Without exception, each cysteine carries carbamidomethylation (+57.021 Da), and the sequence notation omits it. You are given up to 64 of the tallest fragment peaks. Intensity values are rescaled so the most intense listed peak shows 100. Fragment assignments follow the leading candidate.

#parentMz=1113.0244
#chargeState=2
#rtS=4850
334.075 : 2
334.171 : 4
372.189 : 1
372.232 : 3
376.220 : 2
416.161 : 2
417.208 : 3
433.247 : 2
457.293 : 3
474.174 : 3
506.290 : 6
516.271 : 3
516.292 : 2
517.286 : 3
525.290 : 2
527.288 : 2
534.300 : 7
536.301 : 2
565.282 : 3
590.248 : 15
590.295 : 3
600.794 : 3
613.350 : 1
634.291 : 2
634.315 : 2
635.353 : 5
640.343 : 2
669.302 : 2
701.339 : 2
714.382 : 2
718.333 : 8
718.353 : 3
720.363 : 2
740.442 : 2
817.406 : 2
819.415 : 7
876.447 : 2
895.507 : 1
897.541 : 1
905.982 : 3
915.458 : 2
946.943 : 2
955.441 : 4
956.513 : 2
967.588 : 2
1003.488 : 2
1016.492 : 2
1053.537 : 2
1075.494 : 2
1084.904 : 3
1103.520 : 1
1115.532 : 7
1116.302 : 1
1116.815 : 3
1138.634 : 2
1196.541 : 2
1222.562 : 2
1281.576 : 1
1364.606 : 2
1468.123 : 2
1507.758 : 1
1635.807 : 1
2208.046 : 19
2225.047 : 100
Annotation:
334.171: b3+
433.247: b4+
534.300: b5+
590.248: y5+
718.353: y6+
817.406: y7+
1003.488: y8+
1222.562: b11+
1635.807: b14+
2225.047: prec+
Best hit: LGYVTPEDFEAWVKPEDMV
Reliability: 90%
Modifications: none; Molecular formula: C103H149N21O32S; Theoretical neutral mass: 2224.0398 Da; Precursor mass error: -2.5 ppm; Matched intensity: 47%; Bonds covered: 7 of 18; From protein: Fumarate hydratase class II (fumC, A5FAJ1); Protein positions: 443-461; Neutral mass: 2224.034 Da; Order not shown by the fragments: L1-Y3, P6-A11, P15-V19

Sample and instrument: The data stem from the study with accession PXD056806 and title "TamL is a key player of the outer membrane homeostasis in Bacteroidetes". Origin (species): Flavobacterium johnsoniae. Outer membrane or OMV proteins digested by FASP with trypsin; nanoLC (C18 Aurora 25 cm, 60 min gradient) on timsTOF Pro with DDA-PASEF. Experimental condition: medium: CYE medium. enzyme=trypsin. Run on timsTOF Pro.